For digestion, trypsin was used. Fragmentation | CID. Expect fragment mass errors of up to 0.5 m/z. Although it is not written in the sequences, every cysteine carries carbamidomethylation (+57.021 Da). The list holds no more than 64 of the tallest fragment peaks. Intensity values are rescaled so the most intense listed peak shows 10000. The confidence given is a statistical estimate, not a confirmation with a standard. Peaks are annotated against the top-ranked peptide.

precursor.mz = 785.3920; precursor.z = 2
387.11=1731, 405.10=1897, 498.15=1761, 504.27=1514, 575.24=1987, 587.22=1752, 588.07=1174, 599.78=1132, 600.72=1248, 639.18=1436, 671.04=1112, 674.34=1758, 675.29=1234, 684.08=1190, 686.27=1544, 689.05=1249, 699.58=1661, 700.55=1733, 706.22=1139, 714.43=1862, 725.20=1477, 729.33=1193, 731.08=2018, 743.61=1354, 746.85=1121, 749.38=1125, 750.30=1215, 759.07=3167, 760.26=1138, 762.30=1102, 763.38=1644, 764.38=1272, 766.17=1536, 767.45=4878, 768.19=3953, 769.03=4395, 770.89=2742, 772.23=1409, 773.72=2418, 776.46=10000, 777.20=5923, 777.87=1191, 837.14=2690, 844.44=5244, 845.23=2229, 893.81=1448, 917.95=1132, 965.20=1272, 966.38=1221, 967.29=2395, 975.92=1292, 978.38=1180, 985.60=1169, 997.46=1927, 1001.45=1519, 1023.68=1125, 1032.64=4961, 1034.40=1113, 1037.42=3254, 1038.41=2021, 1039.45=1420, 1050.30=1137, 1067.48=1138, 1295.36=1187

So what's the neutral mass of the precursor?
M = (m/z − 1.00728) × 2 = 1568.769 Da.

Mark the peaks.
405.10 [y3], 504.27 [y4], 575.24 [y5], 674.34 [y6], 966.38 [y8], 1037.42 [y9], 387.11 [y3-H2O], 587.22 [b6-NH3], 978.38 [b9-NH3], 776.46 [precursor-H2O^2+], 777.20 [precursor-NH3^2+], 1038.41 [y9 M+1]

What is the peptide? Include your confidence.
QFGSLAEYVAVEEK, probability 0.99